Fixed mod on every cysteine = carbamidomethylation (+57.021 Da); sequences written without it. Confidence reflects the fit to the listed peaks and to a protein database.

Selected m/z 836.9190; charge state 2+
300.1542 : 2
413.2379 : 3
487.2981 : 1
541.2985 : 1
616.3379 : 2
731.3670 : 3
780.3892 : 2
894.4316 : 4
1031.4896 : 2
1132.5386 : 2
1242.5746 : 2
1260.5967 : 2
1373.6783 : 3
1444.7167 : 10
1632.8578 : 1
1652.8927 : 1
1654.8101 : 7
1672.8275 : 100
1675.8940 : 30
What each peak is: y4 at 487.2981; y5 at 616.3379; y6 at 731.3670; y7 at 894.4316; y8 at 1031.4896; y9 at 1132.5386; y10 at 1260.5967; y11 at 1373.6783; y12 at 1444.7167; b3 at 300.1542; b4 at 413.2379; b5 at 541.2985; y10-18 at 1242.5746; precursor at 1672.8275
ID: LDALQTHYDELQAR
Posterior probability: 99%
Molecular formula: C72H113N21O25; Calculated mass: 1671.8216 Da; Precursor mass error: +1.1 ppm; Intensity explained: 77%; Bonds covered: 9 of 13; From protein: Golgin subfamily A member 3 (GOLGA3, Q08378); Protein positions: 740-753; Protein's organism: Homo sapiens; Observed mass: 1671.823 Da; Cleavage: one end was not made by the enzyme; Order not shown by the fragments: L1-D2, L11-R14

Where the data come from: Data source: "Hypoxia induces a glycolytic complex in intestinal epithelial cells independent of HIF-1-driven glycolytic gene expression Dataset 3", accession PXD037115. Species: Homo sapiens. Sample details: strain: Caco-2; material: cells. The proteins underwent trypsin digestion. The mass spectrometer was Q Exactive. Fragment peaks have been charge-reduced to 1+ wherever their charge could be determined.